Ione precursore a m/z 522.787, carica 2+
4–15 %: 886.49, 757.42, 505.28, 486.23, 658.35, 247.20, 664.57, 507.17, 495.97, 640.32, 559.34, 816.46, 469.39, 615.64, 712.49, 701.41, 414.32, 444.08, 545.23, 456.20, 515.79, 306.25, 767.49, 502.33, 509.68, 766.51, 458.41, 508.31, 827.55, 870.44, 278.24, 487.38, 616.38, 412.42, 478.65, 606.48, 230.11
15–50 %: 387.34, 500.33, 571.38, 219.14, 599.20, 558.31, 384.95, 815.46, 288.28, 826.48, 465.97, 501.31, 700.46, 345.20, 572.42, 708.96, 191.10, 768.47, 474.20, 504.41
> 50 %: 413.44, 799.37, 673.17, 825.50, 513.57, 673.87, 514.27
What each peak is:
  288.28 y2 +LR
  387.34 y3 +V
  500.33 y4 +L
  571.38 y5 +A
  700.46 y6 +E
  815.46 y7 +D
  886.49 y8 +A
  230.11 b3 +TGA
  345.20 b4 +D
  474.20 b5 +E
  545.23 b6 +A
  658.35 b7 +L
  757.42 b8 +V
  870.44 b9 +L
  456.20 b5-H2O
  640.32 b7-H2O
  513.57 prec-H2O^2
  572.42 y5 M+1
  701.41 y6 M+1
  816.46 y7 M+1
Top candidate: TGADEALVLR (99%)
Modifications: none
Bond coverage: 8 of 9
Residues whose order the peaks leave open: T1-G2

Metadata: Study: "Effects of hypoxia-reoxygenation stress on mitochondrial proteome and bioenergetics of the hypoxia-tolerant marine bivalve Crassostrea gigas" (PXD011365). The origin of the sample is Magallana gigas. Sample details: material: gill mitochondria; extract: phosphoprotein-enriched mitochondrial proteins. The peptides result from digestion with trypsin. Fragment m/z values are accurate only to about 0.5.